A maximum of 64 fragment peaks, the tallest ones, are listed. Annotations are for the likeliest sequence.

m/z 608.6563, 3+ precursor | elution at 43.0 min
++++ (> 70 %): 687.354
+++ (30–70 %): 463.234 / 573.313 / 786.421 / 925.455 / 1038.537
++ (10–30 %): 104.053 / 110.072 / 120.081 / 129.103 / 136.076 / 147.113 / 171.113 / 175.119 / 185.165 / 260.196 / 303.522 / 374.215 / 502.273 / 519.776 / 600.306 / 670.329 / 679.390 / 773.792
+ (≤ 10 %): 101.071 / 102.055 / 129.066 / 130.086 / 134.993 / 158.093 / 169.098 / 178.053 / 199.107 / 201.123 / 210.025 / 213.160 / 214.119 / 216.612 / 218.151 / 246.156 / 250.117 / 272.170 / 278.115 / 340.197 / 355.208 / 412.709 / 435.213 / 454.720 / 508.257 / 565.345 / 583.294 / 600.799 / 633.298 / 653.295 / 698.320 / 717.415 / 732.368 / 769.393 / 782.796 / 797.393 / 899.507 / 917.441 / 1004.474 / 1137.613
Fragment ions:
y1+ +R 175.119
y2+ +A 246.156
y3+ +Q 374.215
y4+ +Q 502.273
y5+ +A 573.313
y6+ +N 687.354
y7+ +V 786.421
y8+ +L 899.507
b2+ +TP 199.107
b3+ +R 355.208
b5+ +PI 565.345
b6+ +N 679.390
b6++ 340.197
b8+ +MD 925.455
b8++ 463.234
b9+ +L 1038.537
b9++ 519.776
b10+ +V 1137.613
y1-NH3+ 158.093
y6-NH3+ 670.329
y7-NH3+ 769.393
b8-NH3++ 454.720
a2+ 171.113
int. LV-CO 185.165
int. LV 213.160
int. VN 214.119
imm. Q 101.071
imm. M 104.053
Proposed sequence: TPRPINMDLVNAQQAR
How sure: confident, 99%
Modifications: none; Chemical formula: C76H130N26O24S; Calculated mass: 1822.9472 Da; Share of listed intensity explained: 62%; Bond coverage: 12 of 15; From protein: DNA topoisomerase 1 (topA, A0ABT6THC6); Precursor neutral mass: 1822.947 Da

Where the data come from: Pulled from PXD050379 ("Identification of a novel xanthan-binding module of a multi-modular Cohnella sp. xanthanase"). Organism: Cohnella sp. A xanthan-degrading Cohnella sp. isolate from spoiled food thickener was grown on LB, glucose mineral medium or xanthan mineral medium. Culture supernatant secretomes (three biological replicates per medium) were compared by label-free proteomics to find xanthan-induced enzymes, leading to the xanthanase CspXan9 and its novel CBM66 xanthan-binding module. Sample conditions: strain: 56 VKM B-36720; genome: JAZDQE000000000; material: culture supernatant (secretome); extract: in-gel tryptic digest. Digestion was done with trypsin. Fragmentation: HCD; instrument: Q Exactive HF.